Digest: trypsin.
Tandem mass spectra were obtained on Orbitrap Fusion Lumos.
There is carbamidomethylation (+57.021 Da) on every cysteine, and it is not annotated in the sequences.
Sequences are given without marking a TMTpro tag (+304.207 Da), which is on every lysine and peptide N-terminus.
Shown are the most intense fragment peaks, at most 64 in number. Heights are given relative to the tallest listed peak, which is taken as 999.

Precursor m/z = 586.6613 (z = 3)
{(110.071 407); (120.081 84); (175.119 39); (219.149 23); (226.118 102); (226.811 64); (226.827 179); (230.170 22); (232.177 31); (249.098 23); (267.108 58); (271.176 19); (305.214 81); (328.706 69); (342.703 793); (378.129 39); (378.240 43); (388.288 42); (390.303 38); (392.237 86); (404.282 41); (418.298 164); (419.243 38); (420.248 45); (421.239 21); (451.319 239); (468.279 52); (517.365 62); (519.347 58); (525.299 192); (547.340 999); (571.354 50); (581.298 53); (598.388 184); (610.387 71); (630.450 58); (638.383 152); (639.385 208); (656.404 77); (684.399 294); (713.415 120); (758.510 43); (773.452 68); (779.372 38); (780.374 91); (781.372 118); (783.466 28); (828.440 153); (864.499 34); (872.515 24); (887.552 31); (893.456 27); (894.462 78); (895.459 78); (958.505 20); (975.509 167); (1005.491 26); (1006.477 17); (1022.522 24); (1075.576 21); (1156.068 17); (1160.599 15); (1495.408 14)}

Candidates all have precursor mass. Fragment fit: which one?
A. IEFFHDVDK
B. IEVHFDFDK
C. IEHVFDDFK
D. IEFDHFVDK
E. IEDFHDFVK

C, IEHVFDDFK. In terms of matched b and y ions, the counts are 3 for A, 8 for B, 12 for C, 3 for D and 3 for E.

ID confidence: very strong
Peaks accounted for: imm H (110.071), imm F (120.081), internal EH-H2O (249.098), internal EH (267.108), whole tag (305.214), b3²⁺ (342.703), internal FDD (378.129), a1 (390.303), b4²⁺ (392.237), b1 (418.298), y1 (451.319), a2 (519.347), b2 (547.340), y2 (598.388), a3 (656.404), b3 (684.399), y3 (713.415), b4 (783.466), y4 (828.440), y5 (975.509), b7 (1160.599)